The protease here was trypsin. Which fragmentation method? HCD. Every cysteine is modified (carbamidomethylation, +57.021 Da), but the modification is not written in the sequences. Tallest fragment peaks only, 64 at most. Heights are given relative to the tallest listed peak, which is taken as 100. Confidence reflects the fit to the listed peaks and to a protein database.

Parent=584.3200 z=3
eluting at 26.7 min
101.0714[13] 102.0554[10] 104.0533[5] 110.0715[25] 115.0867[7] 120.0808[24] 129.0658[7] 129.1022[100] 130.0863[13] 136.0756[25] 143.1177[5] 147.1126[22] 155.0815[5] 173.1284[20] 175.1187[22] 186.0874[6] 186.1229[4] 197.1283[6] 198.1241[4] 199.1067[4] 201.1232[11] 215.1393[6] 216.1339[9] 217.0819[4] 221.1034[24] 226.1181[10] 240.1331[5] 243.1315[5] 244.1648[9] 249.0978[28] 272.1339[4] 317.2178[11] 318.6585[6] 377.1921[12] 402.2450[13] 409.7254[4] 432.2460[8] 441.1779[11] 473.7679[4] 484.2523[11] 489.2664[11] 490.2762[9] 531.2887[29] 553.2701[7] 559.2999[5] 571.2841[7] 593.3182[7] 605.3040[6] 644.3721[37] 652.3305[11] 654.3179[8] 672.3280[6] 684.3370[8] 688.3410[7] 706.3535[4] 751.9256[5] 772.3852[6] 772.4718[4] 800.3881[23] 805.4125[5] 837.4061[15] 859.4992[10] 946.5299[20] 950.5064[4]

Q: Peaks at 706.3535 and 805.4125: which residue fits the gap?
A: Gap 99.0590: valine (V), residue mass 99.0684.

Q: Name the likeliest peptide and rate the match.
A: [Gln->pyro-Glu]-QHKLDTVSSKIELNR
Estimated confidence: very high

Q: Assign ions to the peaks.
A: y5 (644.3721), y4 (531.2887), b2 (249.0978), H immonium (110.0715), a2 (221.1034), y1 (175.1187), y8 (946.5299), Q immonium (101.0714), y3 (402.2450), b3 (377.1921), E immonium (102.0554), y7 (859.4992), b4 (490.2762), b6-H2O (688.3410), b5 (605.3040), y13++ (751.9256), b7 (805.4125), b6 (706.3535), y6 (772.4718), y2-NH3 (272.1339), y8++ (473.7679)

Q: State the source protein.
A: DNA repair protein RAD50 (RAD50, Q92878), residues 836 to 850.

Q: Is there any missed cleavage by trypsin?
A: 2, C-terminal to K3 and K10.